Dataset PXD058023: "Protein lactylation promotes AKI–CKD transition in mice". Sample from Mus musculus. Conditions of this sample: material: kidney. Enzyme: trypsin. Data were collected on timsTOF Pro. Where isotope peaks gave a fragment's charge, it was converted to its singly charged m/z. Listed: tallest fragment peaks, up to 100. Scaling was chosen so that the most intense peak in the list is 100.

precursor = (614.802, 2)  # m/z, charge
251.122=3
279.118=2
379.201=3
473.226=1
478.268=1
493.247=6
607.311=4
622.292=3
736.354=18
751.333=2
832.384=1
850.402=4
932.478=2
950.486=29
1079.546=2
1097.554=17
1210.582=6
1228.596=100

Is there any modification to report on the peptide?
Yes. Reportable: hydroxyisobutyrylation on K3.

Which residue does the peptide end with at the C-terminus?
Lysine (K)

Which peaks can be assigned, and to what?
379.201: y3; 478.268: y4; 607.311: y5; 736.354: y6; 950.486: y7; 1097.554: y8; 279.118: b2; 493.247: b3; 622.292: b4; 751.333: b5; 850.402: b6; 932.478: y7-H2O; 1079.546: y8-H2O; 832.384: b6-H2O; 251.122: a2; 1228.596: precursor; 473.226: K[+86.0368]EE internal

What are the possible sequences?
MFK[+86.0368]EEVMTK, probable

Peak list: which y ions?
y3, y4, y5, y6, y7 and y8.

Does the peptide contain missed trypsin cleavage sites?
Zero.

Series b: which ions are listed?
b2, b3, b4, b5 and b6.